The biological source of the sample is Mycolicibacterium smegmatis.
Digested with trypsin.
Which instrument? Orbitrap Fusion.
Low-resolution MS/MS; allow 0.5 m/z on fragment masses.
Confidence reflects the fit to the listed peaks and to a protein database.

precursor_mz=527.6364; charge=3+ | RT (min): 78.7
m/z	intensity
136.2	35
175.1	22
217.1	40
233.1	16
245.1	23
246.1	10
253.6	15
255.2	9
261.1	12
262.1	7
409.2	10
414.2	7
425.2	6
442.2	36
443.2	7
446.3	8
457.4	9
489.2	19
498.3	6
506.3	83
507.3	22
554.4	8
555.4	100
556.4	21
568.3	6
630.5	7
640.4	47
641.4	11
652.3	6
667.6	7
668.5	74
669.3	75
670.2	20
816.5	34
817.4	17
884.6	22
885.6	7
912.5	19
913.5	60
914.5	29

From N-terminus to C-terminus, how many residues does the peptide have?
Its length is 13 residues.

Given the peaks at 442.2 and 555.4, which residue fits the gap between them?
Spacing 113.2 -> leucine or isoleucine (L/I), residue mass 113.1.

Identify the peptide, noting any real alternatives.
RITAILPFYPYAR
How sure: 0.99
Alternatives: none

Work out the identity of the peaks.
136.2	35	Imm-Y
175.1	22	y1
217.1	40	?
233.1	16	?
245.1	23	?
246.1	10	?
253.6	15	y4^2+
255.2	9	?
261.1	12	?
262.1	7	?
409.2	10	y3 or y6^2+
414.2	7	?
425.2	6	b4-NH3
442.2	36	b4
443.2	7	b4 13C
446.3	8	?
457.4	9	y7^2+
489.2	19	y4-NH3
498.3	6	?
506.3	83	y4
507.3	22	y4 13C
554.4	8	?
555.4	100	b5
556.4	21	b5 13C
568.3	6	?
630.5	7	?
640.4	47	?
641.4	11	?
652.3	6	y5-NH3
667.6	7	?
668.5	74	b6 or b11^2+
669.3	75	y5
670.2	20	y5 13C
816.5	34	y6
817.4	17	y6 13C
884.6	22	?
885.6	7	?
912.5	19	b8
913.5	60	y7
914.5	29	y7 13C

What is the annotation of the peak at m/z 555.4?
m/z 555.4 is due to b5, that is, the first 5 residues (RITAI), charge 1+.

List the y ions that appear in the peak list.
y1, y4, y5, y6 and y7.